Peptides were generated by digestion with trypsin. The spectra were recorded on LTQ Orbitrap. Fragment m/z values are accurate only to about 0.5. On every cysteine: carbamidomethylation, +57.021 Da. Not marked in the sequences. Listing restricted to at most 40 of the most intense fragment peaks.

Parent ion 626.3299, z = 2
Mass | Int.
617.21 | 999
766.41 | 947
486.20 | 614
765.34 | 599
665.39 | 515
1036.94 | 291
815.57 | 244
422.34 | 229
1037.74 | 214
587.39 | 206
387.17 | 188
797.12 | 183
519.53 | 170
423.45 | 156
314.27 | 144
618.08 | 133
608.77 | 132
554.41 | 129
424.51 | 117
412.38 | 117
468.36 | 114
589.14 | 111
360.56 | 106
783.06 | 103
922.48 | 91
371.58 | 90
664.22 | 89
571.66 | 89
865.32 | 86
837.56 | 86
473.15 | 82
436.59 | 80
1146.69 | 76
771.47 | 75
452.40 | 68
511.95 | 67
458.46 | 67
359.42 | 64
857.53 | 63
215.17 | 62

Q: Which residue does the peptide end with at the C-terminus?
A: It is lysine (K).

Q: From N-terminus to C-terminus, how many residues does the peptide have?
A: A total of 12 residues.

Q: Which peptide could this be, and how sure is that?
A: DVDGVTDINLGK[Label:13C(6)]
P(correct): 0.99
Lower-ranked matches: -

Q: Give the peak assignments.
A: b2 (215.17), b4 (387.17), b5-H2O (468.36), b5 (486.20), y10++ (519.53), b6 (587.39), precursor-H2O++ (617.21), y6 (665.39), y7 (766.41), y9 (922.48)